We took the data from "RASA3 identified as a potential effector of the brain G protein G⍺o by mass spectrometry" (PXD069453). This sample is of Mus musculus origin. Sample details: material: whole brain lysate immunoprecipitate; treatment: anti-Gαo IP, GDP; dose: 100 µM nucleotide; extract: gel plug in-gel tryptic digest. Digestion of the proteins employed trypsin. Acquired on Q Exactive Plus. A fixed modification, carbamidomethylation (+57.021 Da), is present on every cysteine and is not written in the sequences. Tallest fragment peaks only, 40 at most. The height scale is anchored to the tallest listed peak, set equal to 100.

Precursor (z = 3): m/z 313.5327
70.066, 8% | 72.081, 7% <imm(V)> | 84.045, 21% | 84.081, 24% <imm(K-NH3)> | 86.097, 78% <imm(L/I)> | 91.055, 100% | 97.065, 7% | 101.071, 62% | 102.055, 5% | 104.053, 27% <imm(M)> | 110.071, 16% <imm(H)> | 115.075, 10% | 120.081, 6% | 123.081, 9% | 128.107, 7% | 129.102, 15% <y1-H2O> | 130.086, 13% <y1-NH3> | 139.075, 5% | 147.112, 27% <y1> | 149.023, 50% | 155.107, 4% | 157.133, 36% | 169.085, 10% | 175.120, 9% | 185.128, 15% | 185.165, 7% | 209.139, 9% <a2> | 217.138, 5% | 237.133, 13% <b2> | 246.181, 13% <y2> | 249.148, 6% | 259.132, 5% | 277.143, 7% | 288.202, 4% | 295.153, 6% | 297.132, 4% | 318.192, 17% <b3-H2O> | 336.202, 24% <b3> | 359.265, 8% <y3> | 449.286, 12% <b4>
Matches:
* HVVLMLVK [0.99]
Theoretical neutral mass: 937.5783 Da; Mass error: -2.2 ppm; Explained intensity: 43%; Bonds covered: 6 of 7; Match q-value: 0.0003; From protein: Cortactin-binding protein 2 (Cttnbp2, B9EJA2); Location: 168-175; Stretches of unproven order: H1-V2